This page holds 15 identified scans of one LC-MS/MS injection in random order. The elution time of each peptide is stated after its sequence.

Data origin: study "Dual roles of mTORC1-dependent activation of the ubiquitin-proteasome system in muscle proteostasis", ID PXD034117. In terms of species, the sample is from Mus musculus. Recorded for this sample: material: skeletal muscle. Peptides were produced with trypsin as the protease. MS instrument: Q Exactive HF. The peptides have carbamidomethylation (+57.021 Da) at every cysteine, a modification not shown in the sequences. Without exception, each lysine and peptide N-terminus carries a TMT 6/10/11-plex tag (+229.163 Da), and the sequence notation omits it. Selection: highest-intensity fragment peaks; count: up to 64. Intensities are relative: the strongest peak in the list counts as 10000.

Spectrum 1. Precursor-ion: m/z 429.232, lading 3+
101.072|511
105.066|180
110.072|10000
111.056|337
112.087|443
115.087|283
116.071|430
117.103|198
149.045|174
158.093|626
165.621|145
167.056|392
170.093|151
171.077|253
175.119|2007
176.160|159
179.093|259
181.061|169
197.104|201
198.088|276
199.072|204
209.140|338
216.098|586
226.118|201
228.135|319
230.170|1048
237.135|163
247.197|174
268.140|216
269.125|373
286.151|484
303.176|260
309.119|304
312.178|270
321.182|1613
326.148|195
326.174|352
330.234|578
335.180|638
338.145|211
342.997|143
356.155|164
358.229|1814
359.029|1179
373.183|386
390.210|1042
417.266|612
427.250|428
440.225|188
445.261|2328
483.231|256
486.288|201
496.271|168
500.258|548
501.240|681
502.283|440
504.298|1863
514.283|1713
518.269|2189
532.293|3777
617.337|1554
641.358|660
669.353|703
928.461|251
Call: QSSHVQSQR
How sure: almost certain, 99%
Assignments: 101.07: Imm-Q, 110.07: Imm-H, 112.09: Imm-R-NH3, 158.09: y1-NH3, 175.12: y1, 198.09: int(QS-H2O), 209.14: int(HV-CO), 216.10: int(QS), 228.14: int(VQ), 230.17: cleaved tag, 237.14: int(HV), 286.15: y2-NH3, 303.18: y2, 326.17: b4-H2O++, 330.23: a1, 335.18: b4++, 358.23: b1, 373.18: y3-NH3, 390.21: y3, 417.27: a2, 427.25: b2-H2O, 440.23: b6-NH3++, 445.26: b2, 500.26: y4-H2O, 501.24: y4-NH3, 504.30: a3, 514.28: b3-H2O, 518.27: y4, 532.29: b3, 617.34: y5, 641.36: a4, 669.35: b4, 928.46: y8
RT: 9.4 min

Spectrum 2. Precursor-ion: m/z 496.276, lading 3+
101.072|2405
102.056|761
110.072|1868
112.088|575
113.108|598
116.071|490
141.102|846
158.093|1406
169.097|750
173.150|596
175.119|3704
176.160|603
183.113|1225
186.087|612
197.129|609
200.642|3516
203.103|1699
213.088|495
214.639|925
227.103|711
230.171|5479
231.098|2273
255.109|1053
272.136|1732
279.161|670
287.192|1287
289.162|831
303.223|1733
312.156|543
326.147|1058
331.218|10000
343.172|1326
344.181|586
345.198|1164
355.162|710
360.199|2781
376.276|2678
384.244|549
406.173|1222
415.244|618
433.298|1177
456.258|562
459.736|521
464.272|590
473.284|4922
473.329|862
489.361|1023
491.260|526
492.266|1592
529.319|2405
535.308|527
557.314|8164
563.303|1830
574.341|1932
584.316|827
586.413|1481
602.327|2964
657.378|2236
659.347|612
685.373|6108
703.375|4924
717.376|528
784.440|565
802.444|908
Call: TPEQVTEIANR
How sure: almost certain, 99%
Assignments: 101.07: Imm-Q, 102.06: Imm-E, 112.09: Imm-R-NH3, 158.09: y1-NH3, 175.12: y1, 186.09: int(AN), 203.10: int(TE-CO), 213.09: int(TE-H2O), 227.10: int(PE), 230.17: cleaved tag, 231.10: int(TE), 272.14: y2-NH3, 289.16: y2, 303.22: a1, 331.22: b1, 343.17: y3-NH3, 344.18: int(TEI), 355.16: int(PEQ), 360.20: y3, 456.26: y4-NH3, 473.28: y4, 529.32: a3, 557.31: b3, 584.32: y5-H2O, 602.33: y5, 657.38: a4, 685.37: b4, 703.38: y6, 784.44: b5, 802.44: y7
RT: 37.1 min

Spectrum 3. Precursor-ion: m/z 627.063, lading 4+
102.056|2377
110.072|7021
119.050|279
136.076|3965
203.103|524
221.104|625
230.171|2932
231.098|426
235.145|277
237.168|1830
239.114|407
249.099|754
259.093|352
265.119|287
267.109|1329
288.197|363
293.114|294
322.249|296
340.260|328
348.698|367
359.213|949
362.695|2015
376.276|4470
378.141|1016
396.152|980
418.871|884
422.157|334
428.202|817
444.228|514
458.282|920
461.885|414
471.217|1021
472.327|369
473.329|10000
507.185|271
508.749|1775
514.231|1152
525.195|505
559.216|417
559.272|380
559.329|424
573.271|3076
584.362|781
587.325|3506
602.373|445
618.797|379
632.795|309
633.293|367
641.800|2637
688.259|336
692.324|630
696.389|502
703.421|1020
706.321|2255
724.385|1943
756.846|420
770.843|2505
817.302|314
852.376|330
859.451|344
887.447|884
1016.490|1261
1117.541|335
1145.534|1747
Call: EVEHYEEHEEYVTEPK
How sure: almost certain, 99%
Assignments: 102.06: Imm-E, 110.07: Imm-H, 136.08: Imm-Y, 203.10: int(TE-CO), 230.17: cleaved tag, 231.10: int(TE), 237.17: y2++, 239.11: int(EH-CO), 249.10: int(EH-H2O), 259.09: int(EE), 265.12: int(YE-CO), 267.11: int(EH), 293.11: int(YE), 359.21: b1, 362.70: b4++, 376.28: y1, 378.14: int(EEH-H2O), 396.15: int(EEH), 422.16: int(YEE), 428.20: b8+++, 444.23: b5++, 458.28: b2, 471.22: b9+++, 473.33: y2, 508.75: b6++, 514.23: b10+++, 525.20: int(EEHE), 559.22: int(EHYE), 559.33: a3, 573.27: b7++, 584.36: y3-H2O, 587.33: b3, 602.37: y3, 632.80: b8-H2O++, 633.29: b8-H2O++ isotope, 641.80: b8++, 696.39: a4, 703.42: y4, 706.32: b9++, 724.39: b4, 770.84: b10++, 852.38: b11++, 859.45: a5, 887.45: b5, 1016.49: b6, 1117.54: a7, 1145.53: b7
RT: 30.9 min

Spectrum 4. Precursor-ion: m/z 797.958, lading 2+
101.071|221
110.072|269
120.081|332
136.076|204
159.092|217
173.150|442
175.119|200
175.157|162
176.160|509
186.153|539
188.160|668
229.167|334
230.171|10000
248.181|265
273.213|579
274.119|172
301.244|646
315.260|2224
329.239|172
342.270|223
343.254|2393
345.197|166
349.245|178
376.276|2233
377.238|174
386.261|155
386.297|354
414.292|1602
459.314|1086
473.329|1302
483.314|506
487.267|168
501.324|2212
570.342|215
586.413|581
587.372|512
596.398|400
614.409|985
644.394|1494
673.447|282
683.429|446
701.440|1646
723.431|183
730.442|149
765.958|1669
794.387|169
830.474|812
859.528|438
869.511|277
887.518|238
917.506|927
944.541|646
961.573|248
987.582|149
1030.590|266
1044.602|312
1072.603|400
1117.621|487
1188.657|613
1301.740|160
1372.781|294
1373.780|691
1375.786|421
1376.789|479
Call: IASLSWGQM(+15.99)K
How sure: almost certain, 99%
Assignments: 101.07: Imm-Q, 159.09: Imm-W, 230.17: cleaved tag, 315.26: a1, 343.25: b1, 376.28: y1, 386.30: a2, 414.29: b2, 459.31: y2-CH4SO, 473.33: a3, 483.31: b3-H2O, 501.32: b3, 586.41: a4, 587.37: y3-CH4SO, 596.40: b4-H2O, 614.41: b4, 644.39: y4-CH4SO, 673.45: a5, 683.43: b5-H2O, 701.44: b5, 765.96: p-CH4SO++, 830.47: y5-CH4SO, 859.53: a6, 869.51: b6-H2O, 887.52: b6, 917.51: y6-CH4SO, 944.54: b7, 1030.59: y7-CH4SO, 1044.60: a8, 1072.60: b8, 1117.62: y8-CH4SO, 1188.66: y9-CH4SO
RT: 56.0 min

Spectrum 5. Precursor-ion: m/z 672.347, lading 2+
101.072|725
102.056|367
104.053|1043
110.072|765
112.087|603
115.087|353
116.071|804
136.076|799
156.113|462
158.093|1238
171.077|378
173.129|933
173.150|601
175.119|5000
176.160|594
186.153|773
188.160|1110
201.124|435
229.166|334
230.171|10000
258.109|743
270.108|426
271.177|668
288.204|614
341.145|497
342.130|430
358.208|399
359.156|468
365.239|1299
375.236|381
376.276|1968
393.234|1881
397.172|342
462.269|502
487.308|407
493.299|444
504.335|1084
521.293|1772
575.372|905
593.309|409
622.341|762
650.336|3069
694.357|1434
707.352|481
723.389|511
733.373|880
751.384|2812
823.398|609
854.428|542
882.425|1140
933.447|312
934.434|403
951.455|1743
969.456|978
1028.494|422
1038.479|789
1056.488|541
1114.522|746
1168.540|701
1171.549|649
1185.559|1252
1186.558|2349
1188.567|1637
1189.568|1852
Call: YQETMSSIR
How sure: almost certain, 99%
Assignments: 101.07: Imm-Q, 102.06: Imm-E, 104.05: Imm-M, 112.09: Imm-R-NH3, 136.08: Imm-Y, 158.09: y1-NH3, 173.13: int(SI-CO), 175.12: y1, 201.12: int(SI), 230.17: cleaved tag, 258.11: int(QE), 271.18: y2-NH3, 288.20: y2, 341.15: int(QET-H2O), 358.21: y3-NH3, 359.16: int(QET), 365.24: a1, 375.24: y3, 393.23: b1, 462.27: y4, 493.30: a2, 521.29: b2, 593.31: y5, 622.34: a3, 650.34: b3, 694.36: y6, 723.39: a4, 733.37: b4-H2O, 751.38: b4, 823.40: y7, 854.43: a5, 882.43: b5, 933.45: y8-H2O, 934.43: y8-NH3, 951.46: y8, 969.46: b6, 1028.49: a7, 1038.48: b7-H2O, 1056.49: b7
RT: 32.9 min

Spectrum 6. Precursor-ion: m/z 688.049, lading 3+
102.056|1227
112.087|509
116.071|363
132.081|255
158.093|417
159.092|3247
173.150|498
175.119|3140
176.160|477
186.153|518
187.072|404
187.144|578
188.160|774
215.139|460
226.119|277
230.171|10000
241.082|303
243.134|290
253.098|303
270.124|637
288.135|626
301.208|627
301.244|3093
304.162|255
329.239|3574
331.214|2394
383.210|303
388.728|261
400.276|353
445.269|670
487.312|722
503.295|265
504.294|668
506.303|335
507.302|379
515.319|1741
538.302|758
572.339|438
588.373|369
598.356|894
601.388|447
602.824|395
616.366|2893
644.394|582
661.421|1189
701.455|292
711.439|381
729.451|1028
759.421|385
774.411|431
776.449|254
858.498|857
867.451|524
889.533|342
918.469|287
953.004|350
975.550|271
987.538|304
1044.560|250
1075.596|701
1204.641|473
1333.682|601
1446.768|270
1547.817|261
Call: VWTIEEGELDKER
How sure: almost certain, 99%
Assignments: 102.06: Imm-E, 112.09: Imm-R-NH3, 158.09: y1-NH3, 159.09: Imm-W, 175.12: y1, 187.07: int(EG), 187.14: int(TI-CO), 215.14: int(TI), 230.17: cleaved tag, 243.13: int(IE), 270.12: int(WT-H2O), 288.14: int(WT), 301.24: a1, 304.16: y2, 329.24: b1, 331.21: y3++, 388.73: y4++, 445.27: y5++, 487.31: int(KE), 515.32: b2, 538.30: y7++, 588.37: a3, 598.36: b3-H2O, 602.82: y8++, 616.37: b3, 644.39: y3-NH3, 661.42: y3, 701.46: a4, 711.44: b4-H2O, 729.45: b4, 759.42: y4-NH3, 774.41: y11++, 776.45: y4, 858.50: b5, 867.45: y12++, 889.53: y5, 987.54: b6, 1044.56: b7, 1075.60: y7, 1204.64: y8, 1333.68: y9, 1446.77: y10, 1547.82: y11
RT: 60.5 min

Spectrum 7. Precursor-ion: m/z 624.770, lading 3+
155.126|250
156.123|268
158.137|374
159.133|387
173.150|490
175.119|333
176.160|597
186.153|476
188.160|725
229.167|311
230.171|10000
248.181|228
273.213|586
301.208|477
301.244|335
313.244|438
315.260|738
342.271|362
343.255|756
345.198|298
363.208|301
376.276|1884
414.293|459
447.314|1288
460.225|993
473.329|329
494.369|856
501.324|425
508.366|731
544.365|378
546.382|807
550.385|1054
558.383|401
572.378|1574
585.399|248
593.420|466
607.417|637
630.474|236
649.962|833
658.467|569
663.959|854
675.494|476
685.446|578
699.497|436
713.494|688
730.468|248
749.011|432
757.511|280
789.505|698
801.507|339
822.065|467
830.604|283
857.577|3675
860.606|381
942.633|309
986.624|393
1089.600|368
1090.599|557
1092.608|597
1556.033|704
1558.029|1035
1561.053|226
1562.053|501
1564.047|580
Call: AKKPTLVAK
How sure: almost certain, 99%
Assignments: 230.17: cleaved tag, 273.21: a1, 301.21: b1, 376.28: y1, 447.31: y2, 508.37: b3++, 546.38: y3, 607.42: b5++, 630.47: a2, 658.47: b2, 663.96: b6++, 713.49: b7++, 749.01: b8++
RT: 31.2 min

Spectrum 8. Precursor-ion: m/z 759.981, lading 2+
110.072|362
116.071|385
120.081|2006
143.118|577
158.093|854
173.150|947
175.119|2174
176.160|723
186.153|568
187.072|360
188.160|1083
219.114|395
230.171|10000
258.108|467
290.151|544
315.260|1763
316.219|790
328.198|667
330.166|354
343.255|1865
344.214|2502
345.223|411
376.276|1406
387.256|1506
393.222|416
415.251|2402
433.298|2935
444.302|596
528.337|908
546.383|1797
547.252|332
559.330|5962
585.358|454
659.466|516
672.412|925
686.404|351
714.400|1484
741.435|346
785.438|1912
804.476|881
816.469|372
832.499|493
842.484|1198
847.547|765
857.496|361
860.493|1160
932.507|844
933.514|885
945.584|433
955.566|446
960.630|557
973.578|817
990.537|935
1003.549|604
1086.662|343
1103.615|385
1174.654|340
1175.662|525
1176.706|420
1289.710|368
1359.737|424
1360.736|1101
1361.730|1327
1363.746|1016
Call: LTDISTIIGK
How sure: almost certain, 99%
Assignments: 230.17: cleaved tag, 315.26: a1, 330.17: int(TDI), 343.26: b1, 376.28: y1, 433.30: y2, 444.30: b2, 546.38: y3, 559.33: b3, 659.47: y4, 672.41: b4, 741.44: b5-H2O, 832.50: a6, 842.48: b6-H2O, 847.55: y6, 860.49: b6, 945.58: a7, 955.57: b7-H2O, 960.63: y7, 973.58: b7, 1086.66: b8, 1176.71: y9
RT: 75.6 min

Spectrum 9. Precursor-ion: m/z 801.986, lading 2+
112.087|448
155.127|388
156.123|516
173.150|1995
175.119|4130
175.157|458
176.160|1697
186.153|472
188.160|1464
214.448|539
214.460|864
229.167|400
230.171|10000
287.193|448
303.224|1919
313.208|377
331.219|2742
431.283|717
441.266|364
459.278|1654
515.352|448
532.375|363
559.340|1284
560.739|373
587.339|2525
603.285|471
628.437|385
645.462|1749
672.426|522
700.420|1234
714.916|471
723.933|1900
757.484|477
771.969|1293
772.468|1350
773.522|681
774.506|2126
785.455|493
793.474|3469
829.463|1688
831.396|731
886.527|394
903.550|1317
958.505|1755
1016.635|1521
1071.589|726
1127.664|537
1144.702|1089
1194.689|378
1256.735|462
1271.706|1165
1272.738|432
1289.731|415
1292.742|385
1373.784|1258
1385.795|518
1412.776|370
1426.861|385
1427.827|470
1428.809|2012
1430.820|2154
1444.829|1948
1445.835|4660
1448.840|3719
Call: TQEEVAALKR
How sure: almost certain, 99%
Assignments: 112.09: Imm-R-NH3, 175.12: y1, 230.17: cleaved tag, 303.22: a1, 331.22: b1, 431.28: a2, 441.27: b2-H2O, 459.28: b2, 515.35: y2-NH3, 532.38: y2, 628.44: y3-NH3, 645.46: y3, 793.47: p-NH3++, 958.51: b7, 1071.59: b8, 1127.66: y8-NH3, 1272.74: y9
RT: 38.2 min

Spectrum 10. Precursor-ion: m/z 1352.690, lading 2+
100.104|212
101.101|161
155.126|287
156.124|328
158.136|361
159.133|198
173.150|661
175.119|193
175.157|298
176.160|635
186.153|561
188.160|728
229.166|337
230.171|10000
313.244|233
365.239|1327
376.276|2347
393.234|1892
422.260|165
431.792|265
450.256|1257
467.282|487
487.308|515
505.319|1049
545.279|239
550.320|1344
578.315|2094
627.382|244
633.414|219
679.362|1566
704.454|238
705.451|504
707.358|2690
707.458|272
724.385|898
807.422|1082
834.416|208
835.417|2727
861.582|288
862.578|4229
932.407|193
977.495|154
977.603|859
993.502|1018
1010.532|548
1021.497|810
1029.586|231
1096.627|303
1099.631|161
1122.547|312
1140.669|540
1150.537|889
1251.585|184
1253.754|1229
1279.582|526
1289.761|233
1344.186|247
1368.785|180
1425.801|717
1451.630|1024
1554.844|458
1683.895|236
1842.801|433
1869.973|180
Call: YGQEQWEEGDLYDKEK
How sure: almost certain, 99%
Assignments: 230.17: cleaved tag, 365.24: a1, 376.28: y1, 393.23: b1, 422.26: a2, 450.26: b2, 487.31: y2-H2O, 505.32: y2, 550.32: a3, 578.32: b3, 679.36: a4, 707.36: b4, 807.42: a5, 835.42: b5, 862.58: y3, 977.60: y4, 993.50: a6, 1021.50: b6, 1122.55: a7, 1140.67: y5, 1150.54: b7, 1251.59: a8, 1253.75: y6, 1279.58: b8, 1344.19: p-NH3++, 1368.79: y7, 1425.80: y8, 1451.63: b10, 1554.84: y9, 1683.90: y10, 1842.80: b13, 1869.97: y11
RT: 50.2 min

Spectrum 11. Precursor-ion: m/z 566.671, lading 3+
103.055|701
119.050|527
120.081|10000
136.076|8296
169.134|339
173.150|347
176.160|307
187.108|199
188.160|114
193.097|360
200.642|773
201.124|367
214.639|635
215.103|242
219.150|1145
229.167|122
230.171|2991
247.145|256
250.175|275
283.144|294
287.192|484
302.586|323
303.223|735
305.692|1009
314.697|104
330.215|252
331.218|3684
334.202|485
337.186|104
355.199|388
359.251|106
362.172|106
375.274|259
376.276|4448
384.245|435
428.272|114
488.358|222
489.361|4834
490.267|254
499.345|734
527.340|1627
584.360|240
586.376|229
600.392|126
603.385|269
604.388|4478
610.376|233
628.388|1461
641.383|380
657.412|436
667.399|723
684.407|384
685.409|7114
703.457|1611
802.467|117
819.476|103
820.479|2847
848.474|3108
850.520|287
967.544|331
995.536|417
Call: TPVTGYFVDLK
How sure: almost certain, 99%
Assignments: 120.08: Imm-F, 136.08: Imm-Y, 187.11: int(VD-CO), 201.12: int(VT), 215.10: int(VD), 219.15: int(FV-CO), 230.17: cleaved tag, 247.15: int(FV), 303.22: a1, 331.22: b1, 355.20: int(PVTG), 359.25: y1-NH3, 362.17: int(FVD), 376.28: y1, 428.27: b2, 489.36: y2, 499.35: a3, 527.34: b3, 586.38: y3-H2O, 600.39: a4, 604.39: y3, 610.38: b4-H2O, 628.39: b4, 657.41: a5, 667.40: b5-H2O, 685.41: b5, 703.46: y4, 820.48: a6, 848.47: b6, 850.52: y5, 967.54: a7, 995.54: b7
RT: 70.7 min

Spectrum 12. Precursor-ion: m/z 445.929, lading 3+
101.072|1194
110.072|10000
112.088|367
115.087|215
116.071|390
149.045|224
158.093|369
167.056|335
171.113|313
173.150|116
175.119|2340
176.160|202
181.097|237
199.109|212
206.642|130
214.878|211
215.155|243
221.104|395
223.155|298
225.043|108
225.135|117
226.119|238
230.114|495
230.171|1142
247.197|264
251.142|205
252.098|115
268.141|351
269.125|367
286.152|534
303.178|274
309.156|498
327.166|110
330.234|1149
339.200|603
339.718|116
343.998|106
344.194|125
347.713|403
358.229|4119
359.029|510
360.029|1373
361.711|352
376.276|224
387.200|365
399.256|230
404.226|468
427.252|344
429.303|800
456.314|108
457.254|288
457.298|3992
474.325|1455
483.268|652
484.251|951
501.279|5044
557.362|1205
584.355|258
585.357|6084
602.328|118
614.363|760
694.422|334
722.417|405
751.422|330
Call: QVQHLPTQR
How sure: almost certain, 99%
Assignments: 101.07: Imm-Q, 110.07: Imm-H, 112.09: Imm-R-NH3, 158.09: y1-NH3, 171.11: int(PT-CO), 175.12: y1, 181.10: int(PT-H2O), 199.11: int(PT), 230.11: int(TQ), 230.17: cleaved tag, 251.14: y4++, 286.15: y2-NH3, 303.18: y2, 309.16: int(PTQ-H2O), 327.17: int(PTQ), 330.23: a1, 358.23: b1, 361.71: b4++, 387.20: y3-NH3, 404.23: y3, 429.30: a2, 457.30: b2, 483.27: y4-H2O, 484.25: y4-NH3, 501.28: y4, 557.36: a3, 585.36: b3, 614.36: y5, 694.42: a4, 722.42: b4, 751.42: y6
RT: 23.7 min

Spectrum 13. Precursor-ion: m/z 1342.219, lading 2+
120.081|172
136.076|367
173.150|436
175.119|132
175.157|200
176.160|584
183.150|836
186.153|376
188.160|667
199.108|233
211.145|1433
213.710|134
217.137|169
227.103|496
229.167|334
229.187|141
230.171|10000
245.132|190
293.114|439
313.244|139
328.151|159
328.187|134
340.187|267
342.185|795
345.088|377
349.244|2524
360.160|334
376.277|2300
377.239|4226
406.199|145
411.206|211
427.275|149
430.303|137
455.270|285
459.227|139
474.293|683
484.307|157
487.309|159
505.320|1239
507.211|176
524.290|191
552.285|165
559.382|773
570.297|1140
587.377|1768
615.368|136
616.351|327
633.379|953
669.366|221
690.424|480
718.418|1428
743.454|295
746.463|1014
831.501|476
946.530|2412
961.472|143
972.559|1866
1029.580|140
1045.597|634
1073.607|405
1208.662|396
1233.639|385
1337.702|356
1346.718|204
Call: FPLMLDVYELCTPELQEK
How sure: almost certain, 99%
Assignments: 120.08: Imm-F, 136.08: Imm-Y, 183.15: int(PL-CO), 199.11: int(TP), 211.15: int(PL), 217.14: int(LM-CO), 227.10: int(PE), 230.17: cleaved tag, 245.13: int(LM), 293.11: int(YE), 328.15: int(TPE), 328.19: int(LDV), 340.19: int(PEL), 342.19: int(PLM), 349.24: a1, 360.16: int(MLD), 376.28: y1, 377.24: b1, 406.20: int(YEL), 455.27: int(PLML), 459.23: int(MLDV), 474.29: b2, 487.31: y2-H2O, 505.32: y2, 507.21: int(DVYE), 559.38: a3, 570.30: int(PLMLD), 587.38: b3, 615.37: y3-H2O, 616.35: y3-NH3, 633.38: y3, 669.37: int(PLMLDV), 690.42: a4, 718.42: b4, 746.46: y4, 831.50: b5, 946.53: b6, 972.56: y6, 1045.60: b7, 1073.61: y7, 1208.66: b8, 1233.64: y8, 1337.70: b9, 1346.72: y9
RT: 94.8 min

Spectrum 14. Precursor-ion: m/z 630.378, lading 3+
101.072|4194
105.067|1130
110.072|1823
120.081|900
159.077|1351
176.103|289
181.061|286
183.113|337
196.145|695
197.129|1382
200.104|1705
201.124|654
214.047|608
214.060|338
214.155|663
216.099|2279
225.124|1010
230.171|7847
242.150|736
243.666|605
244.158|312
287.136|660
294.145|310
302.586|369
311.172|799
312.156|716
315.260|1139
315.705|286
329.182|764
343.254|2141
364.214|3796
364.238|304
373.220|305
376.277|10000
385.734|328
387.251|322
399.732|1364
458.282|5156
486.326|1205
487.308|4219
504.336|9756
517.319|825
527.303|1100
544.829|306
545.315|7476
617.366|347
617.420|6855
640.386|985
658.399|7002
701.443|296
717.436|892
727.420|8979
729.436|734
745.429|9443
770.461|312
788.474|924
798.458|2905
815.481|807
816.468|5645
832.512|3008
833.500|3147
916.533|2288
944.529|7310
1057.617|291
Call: IDSLSAQLSQLQK
How sure: almost certain, 99%
Assignments: 101.07: Imm-Q, 159.08: int(SA), 183.11: int(SL-H2O), 200.10: int(AQ), 201.12: int(SL), 214.16: int(QL-CO), 216.10: int(SQ), 230.17: cleaved tag, 242.15: int(QL), 244.16: y2-NH3++, 287.14: int(SAQ), 311.17: int(QLS-H2O), 315.26: a1, 329.18: int(QLS), 343.25: b1, 376.28: y1, 458.28: b2, 486.33: y2-H2O, 487.31: y2-NH3, 504.34: y2, 517.32: a3, 527.30: b3-H2O, 545.32: b3, 617.42: y3, 640.39: b4-H2O, 658.40: b4, 717.44: a5, 727.42: b5-H2O, 745.43: b5, 788.47: a6, 798.46: b6-H2O, 815.48: y5-NH3, 816.47: b6, 832.51: y5, 916.53: a7, 944.53: b7, 1057.62: b8
RT: 70.2 min

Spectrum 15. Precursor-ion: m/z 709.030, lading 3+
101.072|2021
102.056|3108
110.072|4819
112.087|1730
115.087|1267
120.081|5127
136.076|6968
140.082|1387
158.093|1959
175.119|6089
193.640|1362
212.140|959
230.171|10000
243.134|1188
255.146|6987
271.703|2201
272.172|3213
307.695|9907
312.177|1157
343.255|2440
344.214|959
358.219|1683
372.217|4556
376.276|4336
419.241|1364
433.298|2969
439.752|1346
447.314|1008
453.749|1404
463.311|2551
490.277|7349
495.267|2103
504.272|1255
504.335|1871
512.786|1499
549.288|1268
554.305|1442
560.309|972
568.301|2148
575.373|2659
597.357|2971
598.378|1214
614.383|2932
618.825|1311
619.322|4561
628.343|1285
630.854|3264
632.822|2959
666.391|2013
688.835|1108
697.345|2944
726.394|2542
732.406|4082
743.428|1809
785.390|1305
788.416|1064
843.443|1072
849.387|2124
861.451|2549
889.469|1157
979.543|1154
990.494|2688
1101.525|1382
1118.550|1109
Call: RLDEYTQEEIEAFPR
How sure: almost certain, 99%
Assignments: 101.07: Imm-Q, 102.06: Imm-E, 112.09: Imm-R-NH3, 120.08: Imm-F, 136.08: Imm-Y, 158.09: y1-NH3, 175.12: y1, 193.64: b1++, 230.17: cleaved tag, 243.13: int(EI), 255.15: y2-NH3, 272.17: y2, 307.70: b3++, 372.22: b4++, 419.24: y3, 453.75: b5++, 490.28: y4, 495.27: b6-H2O++, 504.27: b6++, 568.30: b7++, 597.36: b3-NH3, 614.38: b3, 619.32: y5, 632.82: b8++, 688.84: b9-NH3++, 697.35: b9++, 726.39: b4-NH3, 732.41: y6, 743.43: b4, 843.44: y7-H2O, 861.45: y7, 889.47: b5-NH3, 990.49: y8, 1101.53: y9-NH3, 1118.55: y9
RT: 55.5 min